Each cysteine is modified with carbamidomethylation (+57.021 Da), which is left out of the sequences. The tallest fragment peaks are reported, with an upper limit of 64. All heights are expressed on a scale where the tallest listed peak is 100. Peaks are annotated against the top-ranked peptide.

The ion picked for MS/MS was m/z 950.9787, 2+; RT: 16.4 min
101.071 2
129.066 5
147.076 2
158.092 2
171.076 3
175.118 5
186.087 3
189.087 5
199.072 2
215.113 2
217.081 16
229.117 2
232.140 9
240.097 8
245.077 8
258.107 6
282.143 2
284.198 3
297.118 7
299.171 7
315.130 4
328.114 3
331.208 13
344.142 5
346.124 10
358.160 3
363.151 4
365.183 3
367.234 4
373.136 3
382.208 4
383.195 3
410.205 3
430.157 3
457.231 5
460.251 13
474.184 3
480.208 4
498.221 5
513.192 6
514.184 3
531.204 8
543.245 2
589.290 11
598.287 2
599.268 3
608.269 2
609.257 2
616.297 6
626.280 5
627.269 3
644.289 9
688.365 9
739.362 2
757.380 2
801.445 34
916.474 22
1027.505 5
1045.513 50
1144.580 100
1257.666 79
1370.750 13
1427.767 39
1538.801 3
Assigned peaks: 175.12 is y1 | 232.14 is y2 | 331.21 is y3 | 460.25 is y4 | 589.29 is y5 | 688.37 is y6 | 801.45 is y7 | 916.47 is y8 | 1045.51 is y9 | 1144.58 is y10 | 1257.67 is y11 | 1370.75 is y12 | 1427.77 is y13 | 217.08 is b2 | 346.12 is b3 | 474.18 is b4 | 531.20 is b5 | 644.29 is b6 | 158.09 is y1-NH3 | 215.11 is y2-NH3 | 1027.51 is y9-H2O | 1538.80 is y14-NH3 | 199.07 is b2-H2O | 328.11 is b3-H2O | 513.19 is b5-H2O | 626.28 is b6-H2O | 739.36 is b7-H2O | 189.09 is a2 | 616.30 is a6 | 186.09 is QG internal | 229.12 is VE internal | 240.10 is EQ-H2O internal | 245.08 is DE internal | 258.11 is EQ internal | 284.20 is GLI internal | 297.12 is EQG-H2O internal | 299.17 is QGL internal | 315.13 is EQG internal | 344.14 is VED internal | 358.16 is EDL internal | 373.14 is DEQ internal | 430.16 is DEQG internal | 457.23 is IVED internal | 101.07 is immonium Q
Ranked matches:
* TDEQGLIVEDLVEEVGR - 0.99
Modified residues: none
Error: +0.2 ppm
Explained intensity: 90%
Cleavages seen: 15 of 16
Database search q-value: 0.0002
Order not shown by the fragments: T1-D2

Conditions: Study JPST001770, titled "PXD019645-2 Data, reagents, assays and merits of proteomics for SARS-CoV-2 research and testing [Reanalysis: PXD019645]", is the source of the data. The peptides come from proteins digested with trypsin. The mass spectrometer was Orbitrap Fusion Lumos.